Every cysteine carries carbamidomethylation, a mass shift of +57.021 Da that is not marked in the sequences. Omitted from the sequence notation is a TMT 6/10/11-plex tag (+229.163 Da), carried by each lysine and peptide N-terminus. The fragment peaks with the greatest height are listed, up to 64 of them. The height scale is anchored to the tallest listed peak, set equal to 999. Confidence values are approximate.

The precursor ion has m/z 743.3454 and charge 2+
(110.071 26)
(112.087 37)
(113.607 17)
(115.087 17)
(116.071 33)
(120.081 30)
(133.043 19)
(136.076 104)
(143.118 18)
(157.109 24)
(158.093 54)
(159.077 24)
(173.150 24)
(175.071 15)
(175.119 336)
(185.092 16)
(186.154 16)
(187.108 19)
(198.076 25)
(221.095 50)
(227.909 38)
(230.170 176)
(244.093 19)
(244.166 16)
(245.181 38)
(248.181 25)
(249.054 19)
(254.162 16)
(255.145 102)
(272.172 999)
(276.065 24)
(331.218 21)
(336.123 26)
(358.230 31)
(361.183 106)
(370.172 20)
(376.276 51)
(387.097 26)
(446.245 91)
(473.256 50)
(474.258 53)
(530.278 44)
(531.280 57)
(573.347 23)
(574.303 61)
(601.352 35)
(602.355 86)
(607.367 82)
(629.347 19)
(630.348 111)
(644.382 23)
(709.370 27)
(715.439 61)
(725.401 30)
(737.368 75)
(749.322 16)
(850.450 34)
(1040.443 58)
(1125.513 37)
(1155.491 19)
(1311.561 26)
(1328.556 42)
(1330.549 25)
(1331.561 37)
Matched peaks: 175.119 is y1 | 361.183 is y3 | 749.322 is y6 | 1040.443 is y8 | 331.218 is b1 | 446.245 is b2 | 574.303 is b3 | 737.368 is b4 | 850.450 is b5 | 1125.513 is b7 | 1311.561 is b9 | 157.109 is y1-18 | 158.093 is y1-17 | 709.370 is a4 | 112.087 is imm. R-17 | 133.043 is imm. C(cam) | 136.076 is imm. Y | 230.170 is whole tag
Peptide candidates:
1. TDQYLCDADR	0.99
PTMs: only the fixed ones
Calculated mass: 1484.6768 Da
Precursor error: -0.4 ppm
Intensity explained: 34%
Backbone bonds with an ion: 7 of 9
Taxon: Homo sapiens

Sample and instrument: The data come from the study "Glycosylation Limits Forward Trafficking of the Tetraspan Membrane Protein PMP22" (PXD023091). The sample under study is from Homo sapiens. Sample details: strain: HEK293; material: cell lysate; treatment: anti-myc co-immunoprecipitation (PMP22 bait); extract: anti-myc immunoprecipitate; method: TMT 6-plex, MudPIT LC-MS/MS. Protease for the digest: trypsin. Fragment ions were generated by HCD.